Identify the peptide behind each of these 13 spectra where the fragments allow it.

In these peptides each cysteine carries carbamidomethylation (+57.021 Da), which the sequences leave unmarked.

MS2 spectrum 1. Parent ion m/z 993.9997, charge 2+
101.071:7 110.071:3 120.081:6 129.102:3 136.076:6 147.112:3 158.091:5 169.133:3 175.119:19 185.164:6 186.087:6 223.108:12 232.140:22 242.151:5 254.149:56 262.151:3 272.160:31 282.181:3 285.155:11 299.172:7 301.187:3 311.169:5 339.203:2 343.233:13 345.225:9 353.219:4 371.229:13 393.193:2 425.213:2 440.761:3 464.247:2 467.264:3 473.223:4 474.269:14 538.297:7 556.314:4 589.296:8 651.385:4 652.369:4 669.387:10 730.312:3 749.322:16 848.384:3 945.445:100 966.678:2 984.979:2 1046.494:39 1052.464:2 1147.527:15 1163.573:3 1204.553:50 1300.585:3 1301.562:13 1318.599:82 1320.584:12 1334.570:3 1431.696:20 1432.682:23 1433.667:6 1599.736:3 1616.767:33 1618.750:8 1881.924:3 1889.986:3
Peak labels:
mz,ion
175.12,y1 +R
232.14,y2 +G
345.23,y3 +I
474.27,y4 +E
589.30,y5 +D
749.32,y6 +C
848.38,y7 +V
945.45,y8 +P
1046.49,y9 +T
1147.53,y10 +T
1204.55,y11 +G
1318.60,y12 +N
1431.70,y13 +L
1616.77,y15 +GQ
272.16,b3 +ASL
371.23,b4 +V
556.31,b6 +GQ
669.39,b7 +L
158.09,y1-NH3
1300.59,y12-H2O
1301.56,y12-NH3
1599.74,y15-NH3
254.15,b3-H2O
353.22,b4-H2O
538.30,b6-H2O
651.39,b7-H2O
652.37,b7-NH3
343.23,a4
984.98,prec-H2O^2
186.09,internal GQ
242.15,internal QL
285.16,internal VGQ
299.17,internal GQL
101.07,imm(Q)
Proposed sequence: ASLVGQLNGTTPVCDEIGR 0.99
Molecular formula: C82H139N25O30S
Cleavages seen: 15 of 18
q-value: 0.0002
From protein: Mitochondrial-processing peptidase subunit beta (uqcrc1, Q6PBH6)
Species: Danio rerio

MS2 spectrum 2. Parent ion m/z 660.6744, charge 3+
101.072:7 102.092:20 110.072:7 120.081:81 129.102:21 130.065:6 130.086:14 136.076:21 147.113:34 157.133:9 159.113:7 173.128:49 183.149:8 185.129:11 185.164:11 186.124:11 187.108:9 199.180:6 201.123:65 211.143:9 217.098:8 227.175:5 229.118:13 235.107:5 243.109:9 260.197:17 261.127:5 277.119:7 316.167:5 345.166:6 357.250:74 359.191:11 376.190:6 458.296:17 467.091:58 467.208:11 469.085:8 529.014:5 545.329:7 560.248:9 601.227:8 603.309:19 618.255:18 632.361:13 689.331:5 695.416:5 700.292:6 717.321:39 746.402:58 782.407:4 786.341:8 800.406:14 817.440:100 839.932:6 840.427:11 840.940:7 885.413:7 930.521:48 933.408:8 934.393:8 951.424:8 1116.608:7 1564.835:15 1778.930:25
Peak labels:
mz,ion
147.11,y1 +K
260.20,y2 +L
357.25,y3 +P
458.30,y4 +T
545.33,y5 +S
632.36,y6 +S
746.40,y7 +N
817.44,y8 +A
930.52,y9 +I
229.12,b2 +DL
618.26,b5 +M[Oxidation]NQ
717.32,b6 +V
951.42,b8 +FS
129.10,y1-H2O
130.09,y1-NH3
800.41,y8-NH3
601.23,b5-NH3
700.29,b6-NH3
933.41,b8-H2O
934.39,b8-NH3
201.12,a2
689.33,a6
157.13,internal IA-CO
159.11,internal SV-CO
183.15,internal PL-CO
185.13,internal IA
187.11,internal SV
211.14,internal PL
217.10,internal FS-H2O
235.11,internal FS
243.11,internal NQ
261.13,internal LM[Oxidation]
101.07,imm(Q)
120.08,imm(F)
Proposed sequence: DLM[Oxidation]NQVFSVIANSSTPLK 0.99
Molecular formula: C86H142N22O29S
Cleavages seen: 13 of 17
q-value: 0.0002
From protein: Myomesin-1 (myom1b, A0A8M6Z7G3)
Species: Danio rerio

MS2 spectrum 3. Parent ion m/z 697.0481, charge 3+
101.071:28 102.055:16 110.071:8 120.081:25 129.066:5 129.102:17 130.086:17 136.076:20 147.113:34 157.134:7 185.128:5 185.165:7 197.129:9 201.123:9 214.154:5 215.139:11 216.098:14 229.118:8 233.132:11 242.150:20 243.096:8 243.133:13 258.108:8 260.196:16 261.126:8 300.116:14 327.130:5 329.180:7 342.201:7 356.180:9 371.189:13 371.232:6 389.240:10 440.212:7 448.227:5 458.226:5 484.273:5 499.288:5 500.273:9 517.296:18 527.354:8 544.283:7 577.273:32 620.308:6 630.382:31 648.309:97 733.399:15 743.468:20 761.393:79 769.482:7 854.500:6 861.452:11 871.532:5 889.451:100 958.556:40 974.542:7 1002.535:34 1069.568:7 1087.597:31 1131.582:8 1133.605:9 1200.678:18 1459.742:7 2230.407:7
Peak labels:
mz,ion
147.11,y1 +K
260.20,y2 +L
389.24,y3 +E
517.30,y4 +Q
630.38,y5 +L
743.47,y6 +L
871.53,y7 +Q
958.56,y8 +S
1087.60,y9 +E
1200.68,y10 +L
448.23,b3 +RYQ
577.27,b4 +E
648.31,b5 +A
761.39,b6 +L
889.45,b7 +Q
1002.54,b8 +L
1131.58,b9 +E
1459.74,b12 +SQL
129.10,y1-H2O
130.09,y1-NH3
371.23,y3-H2O
499.29,y4-H2O
500.27,y4-NH3
854.50,y7-NH3
733.40,a6
861.45,a7
974.54,a8
157.13,internal AL-CO
185.13,internal AL
214.15,internal LQ-CO
215.14,internal LE-CO
216.10,internal SQ
242.15,internal LQ
243.13,internal LE
258.11,internal QE
329.18,internal SQL
371.19,internal QLE
458.23,internal QLES
484.27,internal LQLE
101.07,imm(Q)
102.06,imm(E)
136.08,imm(Y)
Proposed sequence: RYQEALQLESQLLQELK 0.99
Molecular formula: C92H153N25O30
Cleavages seen: 14 of 16
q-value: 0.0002
From protein: 26S proteasome non-ATPase regulatory subunit 11B (psmd11b, F1QGH9)
Species: Danio rerio

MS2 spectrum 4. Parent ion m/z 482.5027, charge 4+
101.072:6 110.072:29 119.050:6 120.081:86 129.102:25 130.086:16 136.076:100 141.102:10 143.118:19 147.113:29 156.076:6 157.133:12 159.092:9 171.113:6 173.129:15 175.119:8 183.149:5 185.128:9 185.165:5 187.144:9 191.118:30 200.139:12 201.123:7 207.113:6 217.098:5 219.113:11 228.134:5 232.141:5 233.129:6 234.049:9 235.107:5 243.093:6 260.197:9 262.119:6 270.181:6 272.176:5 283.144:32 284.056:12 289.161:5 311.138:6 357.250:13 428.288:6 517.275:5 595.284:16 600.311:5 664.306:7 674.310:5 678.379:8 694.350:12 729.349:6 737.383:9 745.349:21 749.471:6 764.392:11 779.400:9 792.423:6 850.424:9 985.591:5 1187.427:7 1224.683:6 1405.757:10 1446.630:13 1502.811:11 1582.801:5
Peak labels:
mz,ion
147.11,y1 +K
260.20,y2 +L
357.25,y3 +P
428.29,y4 +A
749.47,y7 +ALH
985.59,y9 +HV
1405.76,y12 +YQE
1502.81,y13 +P
311.14,b2 +YF
129.10,y1-H2O
130.09,y1-NH3
1224.68,y11-H2O
283.14,a2
143.12,internal VA-CO
157.13,internal AL-CO
171.11,internal VA
185.13,internal AL
262.12,internal FN
101.07,imm(Q)
110.07,imm(H)
120.08,imm(F)
136.08,imm(Y)
Proposed sequence: YFNPYQEHVALHAPLK 0.99
Molecular formula: C92H131N23O23
Cleavages seen: 9 of 15
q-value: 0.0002
From protein: Zinc finger protein 618 (znf618, A0A8M1P963)
Species: Danio rerio

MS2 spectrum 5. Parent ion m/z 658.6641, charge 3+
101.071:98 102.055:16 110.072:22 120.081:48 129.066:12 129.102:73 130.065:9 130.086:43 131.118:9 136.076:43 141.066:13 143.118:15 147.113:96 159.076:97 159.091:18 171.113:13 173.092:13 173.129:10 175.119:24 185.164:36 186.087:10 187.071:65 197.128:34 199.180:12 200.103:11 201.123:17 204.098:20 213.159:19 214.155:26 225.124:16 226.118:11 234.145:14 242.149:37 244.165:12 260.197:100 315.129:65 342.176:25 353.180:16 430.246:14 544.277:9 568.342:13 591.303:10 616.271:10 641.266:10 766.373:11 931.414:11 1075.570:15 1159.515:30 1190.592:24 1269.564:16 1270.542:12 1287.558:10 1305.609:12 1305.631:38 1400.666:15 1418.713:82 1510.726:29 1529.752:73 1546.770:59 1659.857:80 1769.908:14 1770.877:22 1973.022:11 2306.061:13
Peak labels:
mz,ion
147.11,y1 +K
260.20,y2 +L
1075.57,y9
1190.59,y10 +D
1305.63,y11 +D
1418.71,y12 +L
1546.77,y13 +Q
1659.86,y14 +L
187.07,b2 +DA
315.13,b3 +Q
129.10,y1-H2O
130.09,y1-NH3
1529.75,y13-NH3
1769.91,y15-H2O
1770.88,y15-NH3
766.37,b7-H2O
159.08,a2
173.13,internal SL-CO
200.10,internal AQ
201.12,internal SL
214.16,internal QL-CO
242.15,internal QL
101.07,imm(Q)
102.06,imm(E)
Proposed sequence: DAQLQLDDSLRTNEDLK 0.99
Molecular formula: C81H136N24O33
Cleavages seen: 9 of 16
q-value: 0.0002
From protein: Myosin heavy chain 7 (myh7, F1QZW1)
Species: Danio rerio

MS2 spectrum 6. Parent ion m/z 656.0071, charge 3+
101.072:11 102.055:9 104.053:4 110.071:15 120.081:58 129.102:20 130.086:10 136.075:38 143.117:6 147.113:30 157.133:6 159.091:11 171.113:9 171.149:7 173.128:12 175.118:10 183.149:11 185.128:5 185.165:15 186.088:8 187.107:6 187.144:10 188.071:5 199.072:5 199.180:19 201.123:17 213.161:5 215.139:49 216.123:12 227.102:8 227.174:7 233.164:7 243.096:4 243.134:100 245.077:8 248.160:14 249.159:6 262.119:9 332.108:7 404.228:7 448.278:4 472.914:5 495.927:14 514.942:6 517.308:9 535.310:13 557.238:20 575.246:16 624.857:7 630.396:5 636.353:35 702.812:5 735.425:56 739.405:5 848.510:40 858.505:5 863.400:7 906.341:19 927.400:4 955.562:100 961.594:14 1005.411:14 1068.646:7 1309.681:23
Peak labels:
mz,ion
147.11,y1 +K
248.16,y2 +T
448.28,y4 +SL
535.31,y5 +S
636.35,y6 +T
735.43,y7 +V
848.51,y8 +I
961.59,y9 +I
575.25,b5
906.34,b8 +SED
1005.41,b9 +V
129.10,y1-H2O
130.09,y1-NH3
557.24,b5-H2O
102.06,a1
332.11,internal SED
104.05,imm(M)
Proposed sequence: EM[Oxidation]ANISEDVIIVTSSLTK 0.99
Molecular formula: C83H144N20O32S
Cleavages seen: 10 of 17
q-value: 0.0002
From protein: Coatomer subunit gamma-2 (copg2, Q9PUE4)
Species: Danio rerio

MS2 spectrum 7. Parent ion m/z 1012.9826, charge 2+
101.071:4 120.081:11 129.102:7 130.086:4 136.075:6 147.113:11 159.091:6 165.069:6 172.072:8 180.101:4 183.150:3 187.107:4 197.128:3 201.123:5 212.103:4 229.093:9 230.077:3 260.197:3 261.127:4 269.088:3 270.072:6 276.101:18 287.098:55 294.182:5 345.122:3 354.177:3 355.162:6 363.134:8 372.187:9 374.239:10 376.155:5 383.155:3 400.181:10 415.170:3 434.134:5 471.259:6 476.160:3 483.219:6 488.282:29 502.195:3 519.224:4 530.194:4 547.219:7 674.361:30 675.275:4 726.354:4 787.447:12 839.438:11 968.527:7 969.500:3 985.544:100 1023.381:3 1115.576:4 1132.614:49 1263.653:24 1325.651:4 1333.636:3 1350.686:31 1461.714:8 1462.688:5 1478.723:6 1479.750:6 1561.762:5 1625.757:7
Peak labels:
mz,ion
147.11,y1 +K
260.20,y2 +I
374.24,y3 +N
488.28,y4 +N
674.36,y5 +W
787.45,y6 +L
985.54,y8 +PT
1132.61,y9 +F
1263.65,y10 +M
1350.69,y11 +S
172.07,b2 +GN
287.10,b3 +D
400.18,b4 +I
547.22,b5 +M[Oxidation]
675.28,b6 +Q
129.10,y1-H2O
130.09,y1-NH3
471.26,y4-NH3
968.53,y8-NH3
1461.71,y12-NH3
269.09,b3-H2O
270.07,b3-NH3
383.16,b4-NH3
483.22,b5-CH4SO
530.19,b5-NH3
1023.38,b9-NH3
372.19,a4
519.22,a5
229.09,internal NN
230.08,internal ND
261.13,internal IM[Oxidation]
276.10,internal M[Oxidation]Q
345.12,internal M[Oxidation]QS-H2O
363.13,internal M[Oxidation]QS
376.16,internal DIM[Oxidation]
415.17,internal WNN
726.35,internal PTLWNN
101.07,imm(Q)
120.08,imm(F)
159.09,imm(W)
Proposed sequence: GNDIM[Oxidation]QSMFPTLWNNIK 0.99
Molecular formula: C89H137N23O27S2
Cleavages seen: 14 of 16
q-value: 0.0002
From protein: Apolipoprotein Bb, tandem duplicate 1 isoform X1 (apobb.1, A0A8M2B7H0)
Species: Danio rerio

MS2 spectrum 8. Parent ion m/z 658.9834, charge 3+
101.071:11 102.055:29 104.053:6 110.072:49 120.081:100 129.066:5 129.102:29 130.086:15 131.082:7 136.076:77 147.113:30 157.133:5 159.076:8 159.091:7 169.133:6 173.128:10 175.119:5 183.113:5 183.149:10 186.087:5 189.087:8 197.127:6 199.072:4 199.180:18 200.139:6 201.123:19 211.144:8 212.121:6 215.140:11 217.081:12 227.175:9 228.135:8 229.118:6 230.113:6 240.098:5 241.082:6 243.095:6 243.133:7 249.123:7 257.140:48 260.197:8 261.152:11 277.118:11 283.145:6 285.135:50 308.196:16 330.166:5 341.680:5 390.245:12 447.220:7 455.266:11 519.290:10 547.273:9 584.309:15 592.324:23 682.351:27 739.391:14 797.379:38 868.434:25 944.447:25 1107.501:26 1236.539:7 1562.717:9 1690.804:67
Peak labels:
mz,ion
147.11,y1 +K
390.25,y3 +SR
519.29,y4 +E
682.35,y5 +Y
341.68,y5^2
797.38,y6 +D
944.45,y7 +F
1107.50,y8 +Y
1690.80,y13
285.14,b2 +HF
592.32,b5 +PPL
739.39,b6 +F
868.43,b7 +E
129.10,y1-H2O
130.09,y1-NH3
257.14,a2
183.15,internal PL-CO
189.09,internal ES-CO
199.07,internal ES-H2O
211.14,internal PL
217.08,internal ES
249.12,internal FE-CO
277.12,internal FE
308.20,internal PPL
455.27,internal FPPL
584.31,internal PPLFE
102.06,imm(E)
110.07,imm(H)
120.08,imm(F)
136.08,imm(Y)
Proposed sequence: HFPPLFEYFDYESRK 0.99
Molecular formula: C96H127N21O25
Cleavages seen: 10 of 14
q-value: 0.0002
From protein: Vacuolar protein sorting-associated protein 35 (vps35, Q6ZM34)
Species: Danio rerio

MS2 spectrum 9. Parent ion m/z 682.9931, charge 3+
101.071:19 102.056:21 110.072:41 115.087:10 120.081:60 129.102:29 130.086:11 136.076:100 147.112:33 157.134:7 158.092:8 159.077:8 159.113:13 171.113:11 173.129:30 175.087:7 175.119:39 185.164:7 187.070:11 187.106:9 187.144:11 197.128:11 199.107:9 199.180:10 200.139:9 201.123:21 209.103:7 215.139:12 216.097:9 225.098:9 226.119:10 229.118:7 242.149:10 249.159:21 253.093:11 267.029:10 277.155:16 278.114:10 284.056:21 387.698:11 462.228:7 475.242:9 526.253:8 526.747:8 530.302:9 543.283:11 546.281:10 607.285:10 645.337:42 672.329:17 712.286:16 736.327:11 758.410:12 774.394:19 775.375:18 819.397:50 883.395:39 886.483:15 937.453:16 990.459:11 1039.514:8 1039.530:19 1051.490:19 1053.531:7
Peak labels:
mz,ion
175.12,y1 +R
607.29,y5
736.33,y6 +E
883.40,y7 +F
225.10,b2 +SH
475.24,b4 +HL
546.28,b5 +A
645.34,b6 +V
774.39,b7 +E
387.70,b7^2
937.45,b8 +Y
1051.49,b9 +N
526.25,b9^2
158.09,y1-NH3
672.33,y6-CH4SO
819.40,y7-CH4SO
229.12,b4-H2O^2
159.08,internal EG-CO
171.11,internal AV
187.07,internal EG
278.11,internal YN
102.06,imm(E)
110.07,imm(H)
120.08,imm(F)
136.08,imm(Y)
Proposed sequence: SHHLAVEYNIFEGM[Oxidation]EVR 0.99
Molecular formula: C90H135N25O28S
Cleavages seen: 11 of 16
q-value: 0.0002
From protein: Dihydropyrimidinase-related protein 2 (dpysl2a, A0A8M1RM42)
Species: Danio rerio

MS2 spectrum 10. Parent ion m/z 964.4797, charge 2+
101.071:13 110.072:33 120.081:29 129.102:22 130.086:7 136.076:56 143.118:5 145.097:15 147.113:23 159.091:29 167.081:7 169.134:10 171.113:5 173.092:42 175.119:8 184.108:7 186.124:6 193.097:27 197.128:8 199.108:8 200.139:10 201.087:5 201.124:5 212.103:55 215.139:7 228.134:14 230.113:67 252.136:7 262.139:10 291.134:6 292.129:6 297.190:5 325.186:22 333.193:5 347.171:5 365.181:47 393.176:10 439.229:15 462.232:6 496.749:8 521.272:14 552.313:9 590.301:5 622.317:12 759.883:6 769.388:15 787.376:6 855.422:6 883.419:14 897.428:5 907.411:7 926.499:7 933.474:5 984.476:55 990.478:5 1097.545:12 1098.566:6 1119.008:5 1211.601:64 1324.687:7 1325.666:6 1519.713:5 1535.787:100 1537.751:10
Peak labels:
mz,ion
147.11,y1 +K
333.19,y2 +W
521.27,y4 +TS
622.32,y5 +T
769.39,y6 +F
984.48,y8 +TN
1211.60,y10 +NI
1324.69,y11 +I
1535.79,y13 +PN
173.09,b2 +TA
230.11,b3 +G
393.18,b4 +Y
129.10,y1-H2O
130.09,y1-NH3
759.88,y13-NH3^2
212.10,b3-H2O
145.10,a2
365.18,a4
197.13,internal IT-H2O
200.14,internal NI-CO
215.14,internal IT
228.13,internal NI
292.13,internal AGY
325.19,internal PNI
439.23,internal PNIN
552.31,internal PNINI
120.08,imm(F)
136.08,imm(Y)
159.09,imm(W)
Proposed sequence: TAGYPNINITNFTTSWK 0.99
Molecular formula: C88H130N22O27
Cleavages seen: 11 of 16
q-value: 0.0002
From protein: Spectrin beta chain (sptb, A0A8M2B5B6)
Species: Danio rerio

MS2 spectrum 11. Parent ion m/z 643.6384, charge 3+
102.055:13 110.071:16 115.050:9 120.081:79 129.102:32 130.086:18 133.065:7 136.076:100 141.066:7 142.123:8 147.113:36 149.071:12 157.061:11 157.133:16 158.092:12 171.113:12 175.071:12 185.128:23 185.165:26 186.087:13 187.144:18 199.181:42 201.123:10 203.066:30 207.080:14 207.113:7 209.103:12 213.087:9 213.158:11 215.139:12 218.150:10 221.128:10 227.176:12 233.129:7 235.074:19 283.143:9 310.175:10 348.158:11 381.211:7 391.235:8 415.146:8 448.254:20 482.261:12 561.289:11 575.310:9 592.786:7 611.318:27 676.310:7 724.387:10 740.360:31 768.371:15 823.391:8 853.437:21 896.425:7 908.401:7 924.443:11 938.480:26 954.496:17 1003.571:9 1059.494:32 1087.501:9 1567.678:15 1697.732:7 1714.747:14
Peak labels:
mz,ion
147.11,y1 +K
218.15,y2 +A
186.09,b2 +NA
129.10,y1-H2O
130.09,y1-NH3
201.12,y2-NH3
348.16,y3-NH3
676.31,y13-H2O^2
158.09,a2
120.08,imm(F)
136.08,imm(Y)
Proposed sequence: NAAGVFSDPSYSTGPIM[Oxidation]AK 0.60

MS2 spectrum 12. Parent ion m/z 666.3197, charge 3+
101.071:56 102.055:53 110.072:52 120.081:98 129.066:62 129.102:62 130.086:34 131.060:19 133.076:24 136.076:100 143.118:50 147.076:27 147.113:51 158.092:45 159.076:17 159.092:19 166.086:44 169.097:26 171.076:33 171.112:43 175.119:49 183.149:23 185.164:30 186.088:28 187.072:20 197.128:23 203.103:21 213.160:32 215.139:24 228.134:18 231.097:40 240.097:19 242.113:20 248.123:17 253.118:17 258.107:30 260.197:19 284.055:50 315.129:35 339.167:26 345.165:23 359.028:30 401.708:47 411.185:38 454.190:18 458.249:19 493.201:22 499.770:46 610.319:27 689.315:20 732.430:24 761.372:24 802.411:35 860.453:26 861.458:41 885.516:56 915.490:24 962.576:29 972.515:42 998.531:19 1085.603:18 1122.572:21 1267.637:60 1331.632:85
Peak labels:
mz,ion
175.12,y1 +R
861.46,y7
998.53,y8 +H
499.77,y8^2
1331.63,y11 +SVM[Oxidation]
159.08,b2 +TG
158.09,b3^2 +R
102.06,imm(E)
110.07,imm(H)
136.08,imm(Y)
Proposed sequence: TGRGMYSVM[Oxidation]HNESRVTR 0.50; or TGRGM[Oxidation]YSVMHNESRVTR 0.40
From protein: Intermembrane lipid transfer protein VPS13A isoform X1 (vps13a, A0A8M2BET3)
Species: Danio rerio

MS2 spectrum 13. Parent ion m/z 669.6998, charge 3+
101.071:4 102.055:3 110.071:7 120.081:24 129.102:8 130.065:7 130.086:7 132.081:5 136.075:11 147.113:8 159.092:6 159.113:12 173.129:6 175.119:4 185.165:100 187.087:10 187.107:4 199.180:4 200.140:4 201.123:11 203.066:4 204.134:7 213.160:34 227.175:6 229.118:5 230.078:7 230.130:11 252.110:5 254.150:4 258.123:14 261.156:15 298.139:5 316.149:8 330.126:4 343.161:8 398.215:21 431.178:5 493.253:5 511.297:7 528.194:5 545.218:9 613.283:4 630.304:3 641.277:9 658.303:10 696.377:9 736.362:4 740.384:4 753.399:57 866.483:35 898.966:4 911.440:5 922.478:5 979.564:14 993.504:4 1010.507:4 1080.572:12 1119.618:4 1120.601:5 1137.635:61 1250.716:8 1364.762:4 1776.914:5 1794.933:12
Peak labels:
mz,ion
147.11,y1 +K
261.16,y2 +N
398.22,y3 +H
511.30,y4 +I
696.38,y6 +GQ
753.40,y7 +G
866.48,y8 +L
979.56,y9 +L
1137.64,y11 +GT
1250.72,y12 +I
1364.76,y13 +N
1794.93,y17
213.16,b2 +VL
129.10,y1-H2O
130.09,y1-NH3
1119.62,y11-H2O
1120.60,y11-NH3
1776.91,y17-H2O
1010.51,b10-H2O
922.48,b18-NH3^2
185.17,a2
173.13,internal LS-CO
199.18,internal LL-CO
201.12,internal LS
203.07,internal SD
227.18,internal LL
229.12,internal DL
230.08,internal DN
252.11,internal HN
298.14,internal LSD-H2O
316.15,internal LSD
343.16,internal LDN
431.18,internal SDLD
493.25,internal QIHN
101.07,imm(Q)
110.07,imm(H)
Proposed sequence: VLSDLDNIGTLLGGQIHNK 0.99
Molecular formula: C87H147N25O29
Cleavages seen: 12 of 18
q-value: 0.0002
From protein: Prominin 1 b isoform X1 (prom1b, A0AC58H1V2)
Species: Danio rerio

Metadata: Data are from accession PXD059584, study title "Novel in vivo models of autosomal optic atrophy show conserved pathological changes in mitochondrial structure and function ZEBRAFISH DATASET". Material from Danio rerio was analysed. Experimental condition: material: larval heads. Enzymatic digestion was performed using trypsin. Instrument | Q Exactive. Charge deconvolution was applied to those fragments whose charge was readable.